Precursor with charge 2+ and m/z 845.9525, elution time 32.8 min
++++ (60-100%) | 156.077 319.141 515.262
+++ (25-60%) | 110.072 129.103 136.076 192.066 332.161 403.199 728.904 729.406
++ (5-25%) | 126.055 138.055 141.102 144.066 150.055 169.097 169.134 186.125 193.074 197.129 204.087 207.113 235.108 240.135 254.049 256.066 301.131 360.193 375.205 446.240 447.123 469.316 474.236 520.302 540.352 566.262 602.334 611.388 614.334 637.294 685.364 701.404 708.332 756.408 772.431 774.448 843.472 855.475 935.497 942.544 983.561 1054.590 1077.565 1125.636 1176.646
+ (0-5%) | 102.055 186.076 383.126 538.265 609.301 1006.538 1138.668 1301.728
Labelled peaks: imm(H) at 110.072 | imm(Y) at 136.076 | internal AP-CO at 141.102 | y1 at 156.077 | internal AP at 169.097 | internal VP-CO at 169.134 | internal VP at 197.129 | a2 at 207.113 | b2 at 235.108 | internal APA at 240.135 | y2-H2O at 301.131 | y2 at 319.141 | b3 at 332.161 | internal PVY at 360.193 | a4 at 375.205 | b4 at 403.199 | internal PAYAA at 474.236 | y4 at 515.262 | a5 at 538.265 | b5 at 566.262 | internal PAYAAK at 602.334 | a6 at 609.301 | y5 at 614.334 | b6 at 637.294 | y6 at 685.364 | b7 at 708.332 | y14++ at 728.904 | y14++ M+1 at 729.406 | y7 at 756.408 | y8 at 855.475 | b9 at 935.497 | y9 at 983.561 | b10 at 1006.538 | y10 at 1054.590 | b11 at 1077.565 | y11 at 1125.636 | b12 at 1176.646
Candidates, best first:
1. YAPAYAAKVAAVPVYH: almost certain
Theoretical neutral mass: 1689.8879 Da; Explained intensity: 74%; Cleavages seen: 13 of 15; Measured neutral mass: 1689.890 Da; Stretches of unproven order: Y1-A2, P13-V14

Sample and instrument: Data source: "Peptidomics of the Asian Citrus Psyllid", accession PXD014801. The sample was sourced from Diaphorina citri. The study develops methods to extract endogenous peptides from the Asian citrus psyllid, the insect vector of the bacteria causing Huanglongbing, and describes its native peptidome with a focus on candidate neuropeptides. Phenol, chloroform/methanol and TCA/acetone extraction methods were compared. No enzymatic digestion preceded the measurement of these peptides. Acquisition was done on Orbitrap Fusion Lumos.